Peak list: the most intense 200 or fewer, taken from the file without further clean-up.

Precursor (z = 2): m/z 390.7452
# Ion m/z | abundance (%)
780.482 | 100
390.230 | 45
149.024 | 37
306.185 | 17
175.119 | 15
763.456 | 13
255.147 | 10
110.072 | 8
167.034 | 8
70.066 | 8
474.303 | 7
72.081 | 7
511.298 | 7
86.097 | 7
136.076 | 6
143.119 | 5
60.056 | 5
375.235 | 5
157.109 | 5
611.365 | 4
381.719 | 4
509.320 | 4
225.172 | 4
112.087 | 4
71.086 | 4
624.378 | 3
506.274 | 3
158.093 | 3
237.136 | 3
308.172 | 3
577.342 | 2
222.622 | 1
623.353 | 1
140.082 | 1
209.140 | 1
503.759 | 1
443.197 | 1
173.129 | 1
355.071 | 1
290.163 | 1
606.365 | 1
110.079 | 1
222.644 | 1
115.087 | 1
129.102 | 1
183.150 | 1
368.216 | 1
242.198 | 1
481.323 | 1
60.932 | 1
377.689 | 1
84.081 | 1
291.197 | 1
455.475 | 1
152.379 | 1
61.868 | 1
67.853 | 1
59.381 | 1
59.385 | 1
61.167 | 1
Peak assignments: 175.12 -> y1 +R, 511.30 -> y5, 624.38 -> y6 +L, 509.32 -> b5, 606.37 -> b6 +P, 157.11 -> y1-H2O, 158.09 -> y1-NH3, 255.15 -> y2-NH3, 242.20 -> a2, 481.32 -> a5, 780.48 -> prec, 70.07 -> immonium P, 86.10 -> immonium L/I, 112.09 -> immonium R-NH3
Candidates:
#1 RLPAAPR (0.95)
Elemental formula: C34H61N13O8 | Precursor mass error: -1.0 ppm | Bonds covered: 4 of 6 | Taxon: Verticillium dahliae | Observed mass: 779.476 Da | Order taken from the database: P3-A5

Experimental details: The sample analysed here came from Verticillium dahliae JR2. Sample conditions: strain: JR2; material: mycelium; medium: simulated xylem medium; time: 2 days; extract: GFP pull-down eluate. For digestion, trypsin was used. What were the spectra measured on? Q Exactive HF. Peaks come from MaxQuant's processed lists, in which most multiply charged fragments are given as 1+.